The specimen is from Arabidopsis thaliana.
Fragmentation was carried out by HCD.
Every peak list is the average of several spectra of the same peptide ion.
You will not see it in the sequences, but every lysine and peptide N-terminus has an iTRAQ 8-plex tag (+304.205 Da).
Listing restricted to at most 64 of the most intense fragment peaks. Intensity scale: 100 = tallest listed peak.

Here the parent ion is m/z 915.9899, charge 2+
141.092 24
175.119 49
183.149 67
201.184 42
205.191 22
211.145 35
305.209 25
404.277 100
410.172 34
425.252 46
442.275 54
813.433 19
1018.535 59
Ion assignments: 175.119 -> y_1 +R, 442.275 -> y_4 +PIG, 1018.535 -> y_10, 404.277 -> b_1 +V, 813.433 -> b_4 +FFD, 425.252 -> y_4-NH3, 183.149 -> internal PI-CO, 211.145 -> internal PI, 410.172 -> internal FFD, 305.209 -> tag ion
Leading candidate: VFFDMSLSGTPIGR, fairly confident
Molecular formula: C76[13C]7H131N20[15N]O23S; Calculated monoisotopic mass: 1829.9653 Da; From protein: Peptidyl-prolyl cis-trans isomerase CYP18-4 (CYP18-4, Q42406); Protein positions: 6-19; Organism: Arabidopsis thaliana